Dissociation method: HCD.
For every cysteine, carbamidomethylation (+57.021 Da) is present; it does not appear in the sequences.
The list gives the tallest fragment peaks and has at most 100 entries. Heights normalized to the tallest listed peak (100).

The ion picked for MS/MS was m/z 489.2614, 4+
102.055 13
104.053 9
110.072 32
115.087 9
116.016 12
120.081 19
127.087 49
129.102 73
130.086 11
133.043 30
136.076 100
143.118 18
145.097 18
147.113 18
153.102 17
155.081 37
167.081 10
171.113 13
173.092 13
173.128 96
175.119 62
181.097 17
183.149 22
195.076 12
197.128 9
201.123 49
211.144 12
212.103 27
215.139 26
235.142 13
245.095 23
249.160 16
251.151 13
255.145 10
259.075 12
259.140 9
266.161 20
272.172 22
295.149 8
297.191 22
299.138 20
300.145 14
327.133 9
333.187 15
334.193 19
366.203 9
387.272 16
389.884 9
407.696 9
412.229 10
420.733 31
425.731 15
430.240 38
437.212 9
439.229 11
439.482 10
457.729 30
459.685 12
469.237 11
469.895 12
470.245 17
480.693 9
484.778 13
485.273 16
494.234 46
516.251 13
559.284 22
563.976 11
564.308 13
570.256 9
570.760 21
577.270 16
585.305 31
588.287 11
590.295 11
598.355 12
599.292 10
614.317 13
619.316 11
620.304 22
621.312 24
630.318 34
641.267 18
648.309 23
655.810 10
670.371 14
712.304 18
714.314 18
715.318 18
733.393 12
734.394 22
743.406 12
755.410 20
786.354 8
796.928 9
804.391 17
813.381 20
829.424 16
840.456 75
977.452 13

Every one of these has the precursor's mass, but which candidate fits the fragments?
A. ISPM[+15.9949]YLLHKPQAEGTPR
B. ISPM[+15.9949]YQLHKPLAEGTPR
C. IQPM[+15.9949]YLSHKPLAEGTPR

ISPM[+15.9949]YQLHKPLAEGTPR, labeled B.

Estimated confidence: 99%
Identified fragments: 102.06: E immonium, 104.05: M immonium, 110.07: H immonium, 136.08: Y immonium, 173.13: a2, 175.12: y1, 201.12: b2, 255.15: y2-NH3, 272.17: y2, 412.23: y4-H2O, 420.73: y8++, 430.24: y4, 439.23: y15++++, 439.48: y15++++ isotope, 484.78: y9++, 559.28: y5, 585.31: y15+++, 614.32: y16+++, 630.32: y6, 743.41: y7, 755.41: y13++, 786.35: int(PM[+15.9949]YQLH), 840.46: y8